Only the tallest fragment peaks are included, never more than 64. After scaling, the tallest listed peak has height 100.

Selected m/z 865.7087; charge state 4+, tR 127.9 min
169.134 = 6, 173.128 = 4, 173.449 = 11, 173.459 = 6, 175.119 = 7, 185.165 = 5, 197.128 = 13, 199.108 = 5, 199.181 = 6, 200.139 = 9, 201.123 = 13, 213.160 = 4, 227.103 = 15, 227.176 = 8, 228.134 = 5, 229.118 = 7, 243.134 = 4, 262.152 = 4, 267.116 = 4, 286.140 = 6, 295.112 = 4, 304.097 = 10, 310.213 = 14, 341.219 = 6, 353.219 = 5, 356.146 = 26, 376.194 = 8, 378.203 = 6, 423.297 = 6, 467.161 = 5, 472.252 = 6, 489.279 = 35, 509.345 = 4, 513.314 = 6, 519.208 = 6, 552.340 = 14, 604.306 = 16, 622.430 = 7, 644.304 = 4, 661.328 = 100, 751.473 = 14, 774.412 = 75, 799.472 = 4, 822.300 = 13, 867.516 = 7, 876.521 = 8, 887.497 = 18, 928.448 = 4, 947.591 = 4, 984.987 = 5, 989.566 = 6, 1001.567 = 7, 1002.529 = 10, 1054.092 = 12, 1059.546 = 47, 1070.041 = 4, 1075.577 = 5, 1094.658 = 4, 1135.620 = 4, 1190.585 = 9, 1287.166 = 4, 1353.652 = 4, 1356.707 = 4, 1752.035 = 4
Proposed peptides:
1. AKPVILEPVFKVEVTTPEEYMGDIIGDLNSR, very strong, 99%
Modified residues: none | Elemental formula: C156H251N37O49S | Calculated monoisotopic mass: 3458.8007 Da | Explained intensity: 88% | Bond coverage: 20 of 30 | Protein match: Elongation factor G (fusA, Q8R602) | Protein positions: 597-627 | Species: Fusobacterium nucleatum | Observed mass: 3458.806 Da | Order taken from the database: A1-K2, P3-I5, P8-V9, K11-T16, P17-E18
Matched peaks:
169.134  int. PV-28
173.128  int. VT-28
175.119  y1
185.165  int. VI-28
197.128  int. PV
199.108  int. TP
199.181  int. IL-28
200.139  b2
201.123  int. VT
213.160  int. VI
227.103  int. EP
227.176  int. IL
228.134  int. LN
229.118  int. VE
243.134  int. LE
262.152  y2
267.116  int. YM-28
286.140  int. GDI
295.112  int. YM
304.097  int. MGD
310.213  int. PVI
356.146  int. PEE
376.194  y3
423.297  int. PVIL
467.161  int. YMGD
472.252  y4-17
489.279  y4
509.345  b5
519.208  int. PEEY
552.340  int. PVILE
604.306  y5
622.430  b6
644.304  y6-17
661.328  y6
751.473  b7
774.412  y7
867.516  b16-18^2
876.521  b16^2
887.497  y8
947.591  b9
989.566  b18^2
1002.529  y9
1054.092  b19^2
1059.546  y10
1094.658  b10
1135.620  b20^2
1190.585  y11
1287.166  b23^2
1353.652  y12
1752.035  b16

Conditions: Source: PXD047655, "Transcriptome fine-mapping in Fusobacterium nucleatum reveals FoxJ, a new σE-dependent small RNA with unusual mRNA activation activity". The sample analysed here came from Fusobacterium nucleatum subsp. nucleatum ATCC 23726. Sample conditions: strain: ATCC 23726; material: cells; genome: NZ_CP028109.1. Protease: trypsin. MS2 spectra: HCD, acquired on Orbitrap Fusion.